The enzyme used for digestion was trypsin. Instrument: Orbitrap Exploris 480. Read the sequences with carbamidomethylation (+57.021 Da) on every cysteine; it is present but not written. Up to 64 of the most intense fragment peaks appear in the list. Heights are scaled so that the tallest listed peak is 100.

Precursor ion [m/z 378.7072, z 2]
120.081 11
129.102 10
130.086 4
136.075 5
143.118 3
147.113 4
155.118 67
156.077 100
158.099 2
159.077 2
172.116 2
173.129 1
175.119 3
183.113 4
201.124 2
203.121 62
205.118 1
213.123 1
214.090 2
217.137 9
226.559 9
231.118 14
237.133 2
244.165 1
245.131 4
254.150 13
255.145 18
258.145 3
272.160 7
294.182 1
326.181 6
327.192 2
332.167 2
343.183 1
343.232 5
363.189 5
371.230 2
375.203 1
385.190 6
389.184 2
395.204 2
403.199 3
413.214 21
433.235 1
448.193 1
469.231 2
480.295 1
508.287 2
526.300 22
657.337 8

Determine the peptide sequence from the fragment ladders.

Taking the precursor at m/z 378.7072 with its charge of 2+, we get a neutral mass of 755.400 Da.

With water plus a proton (19.018) as the starting point, the y ladder from the C-terminus reads:
y1 156.077: +137.059 = H
y2 255.145: +99.068 = V
y3 326.181: +71.036 = A
y4 413.214: +87.033 = S
y5 526.300: +113.086 = L/I
y6 657.337: +131.037 = M
MH+ - last y ion: 99.07 = V

The matched sequence, VMISAVH, has a theoretical mass of 755.400 Da. The steps do not tell L from I, so the letters chosen there are not shown by the ladders.

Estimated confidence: 0.99
What each peak is: [(156.077, "y1"), (159.077, "internal-SA"), (173.129, "internal-IS-CO"), (183.113, "internal-IS-H2O"), (201.124, "internal-IS"), (203.121, "a2"), (217.137, "internal-MI-CO"), (231.118, "b2"), (237.133, "y2-H2O"), (245.131, "internal-MI"), (254.150, "internal-ISA-H2O"), (255.145, "y2"), (258.145, "internal-SAV"), (272.160, "internal-ISA"), (326.181, "y3"), (371.230, "internal-ISAV"), (395.204, "y4-H2O"), (403.199, "internal-MISA"), (413.214, "y4"), (508.287, "y5-H2O"), (526.300, "y5"), (657.337, "y6")]